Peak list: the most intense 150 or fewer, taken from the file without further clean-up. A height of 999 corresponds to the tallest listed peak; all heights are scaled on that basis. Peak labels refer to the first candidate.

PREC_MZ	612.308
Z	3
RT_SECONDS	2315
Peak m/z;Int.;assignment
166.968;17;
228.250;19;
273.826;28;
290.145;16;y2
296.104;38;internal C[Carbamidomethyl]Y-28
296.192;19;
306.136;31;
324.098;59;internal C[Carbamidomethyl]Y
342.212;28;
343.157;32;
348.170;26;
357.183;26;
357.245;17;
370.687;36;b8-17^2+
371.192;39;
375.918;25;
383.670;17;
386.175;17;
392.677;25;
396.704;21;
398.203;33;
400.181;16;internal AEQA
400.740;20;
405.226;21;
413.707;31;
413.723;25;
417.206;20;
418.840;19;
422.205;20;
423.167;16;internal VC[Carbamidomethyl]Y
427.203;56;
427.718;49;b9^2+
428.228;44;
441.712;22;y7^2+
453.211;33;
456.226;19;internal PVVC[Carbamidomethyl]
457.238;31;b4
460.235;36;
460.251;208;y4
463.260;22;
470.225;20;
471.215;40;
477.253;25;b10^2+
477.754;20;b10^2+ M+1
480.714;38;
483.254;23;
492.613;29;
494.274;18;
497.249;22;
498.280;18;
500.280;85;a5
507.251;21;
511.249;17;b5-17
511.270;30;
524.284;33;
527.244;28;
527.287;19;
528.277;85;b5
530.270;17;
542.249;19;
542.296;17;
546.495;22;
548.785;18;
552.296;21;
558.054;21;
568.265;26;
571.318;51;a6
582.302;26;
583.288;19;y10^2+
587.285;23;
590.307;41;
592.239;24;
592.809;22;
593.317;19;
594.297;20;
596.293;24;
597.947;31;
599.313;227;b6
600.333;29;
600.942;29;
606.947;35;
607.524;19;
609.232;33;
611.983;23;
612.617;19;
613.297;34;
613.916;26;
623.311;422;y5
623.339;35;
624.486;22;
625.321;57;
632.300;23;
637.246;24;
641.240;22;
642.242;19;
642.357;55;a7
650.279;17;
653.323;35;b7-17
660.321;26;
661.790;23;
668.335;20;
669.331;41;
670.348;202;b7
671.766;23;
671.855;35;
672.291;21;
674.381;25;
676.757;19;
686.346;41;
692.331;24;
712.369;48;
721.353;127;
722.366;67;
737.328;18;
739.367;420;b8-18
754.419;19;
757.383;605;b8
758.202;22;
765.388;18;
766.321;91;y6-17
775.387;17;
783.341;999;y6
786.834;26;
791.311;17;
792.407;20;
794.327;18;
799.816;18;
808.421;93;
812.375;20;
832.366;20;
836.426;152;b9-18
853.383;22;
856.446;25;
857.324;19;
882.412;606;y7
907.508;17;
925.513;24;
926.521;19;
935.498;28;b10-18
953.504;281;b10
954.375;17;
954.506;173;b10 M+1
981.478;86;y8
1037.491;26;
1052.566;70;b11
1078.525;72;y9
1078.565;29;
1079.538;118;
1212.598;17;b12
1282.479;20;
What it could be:
1) KAEQAAASPVVC[Carbamidomethyl]YVADR - firm, 99%
Modified residues: carbamidomethylation on C12 | Chemical formula: C78H127N23O26S | Share of listed intensity explained: 63% | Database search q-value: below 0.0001 | Measured neutral mass: 1833.902 Da

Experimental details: Protease: trypsin. The instrument was timsTOF Pro.